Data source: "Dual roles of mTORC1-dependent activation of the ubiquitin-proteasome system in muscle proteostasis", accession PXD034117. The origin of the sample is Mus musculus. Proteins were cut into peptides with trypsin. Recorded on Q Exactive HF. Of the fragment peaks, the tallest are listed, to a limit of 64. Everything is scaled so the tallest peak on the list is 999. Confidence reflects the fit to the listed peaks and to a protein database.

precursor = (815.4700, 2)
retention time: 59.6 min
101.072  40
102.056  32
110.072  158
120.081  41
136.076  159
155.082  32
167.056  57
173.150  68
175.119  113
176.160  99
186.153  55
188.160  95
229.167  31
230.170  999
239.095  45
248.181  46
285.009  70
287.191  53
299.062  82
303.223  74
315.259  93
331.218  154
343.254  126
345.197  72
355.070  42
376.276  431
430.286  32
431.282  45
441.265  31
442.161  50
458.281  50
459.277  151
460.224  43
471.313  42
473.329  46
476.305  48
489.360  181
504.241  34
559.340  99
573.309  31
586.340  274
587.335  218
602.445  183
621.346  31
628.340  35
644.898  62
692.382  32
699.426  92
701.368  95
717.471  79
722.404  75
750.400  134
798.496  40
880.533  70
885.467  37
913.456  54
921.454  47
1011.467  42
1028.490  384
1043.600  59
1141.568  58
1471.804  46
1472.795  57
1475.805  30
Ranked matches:
1) (tmt)-TQQYYDILK(tmt) (0.99)
Formula: C70[13C]8H122N14[15N]2O21; Precursor error: +4.6 ppm; Intensity explained: 60%; Bonds covered: 8 of 8; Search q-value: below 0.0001; Organism: Mus musculus; Order not shown by the fragments: none
Annotated peaks: 101.072 imm(Q), 136.076 imm(Y), 230.170 tag ion, 303.223 a1, 331.218 b1, 376.276 y1, 431.282 a2, 441.265 b2-H2O, 442.161 int. YYD, 459.277 b2, 489.360 y2, 559.340 a3, 587.335 b3, 602.445 y3, 717.471 y4, 722.404 a4, 750.400 b4, 880.533 y5, 885.467 a5, 913.456 b5, 1011.467 b6-NH3, 1028.490 b6, 1043.600 y6, 1141.568 b7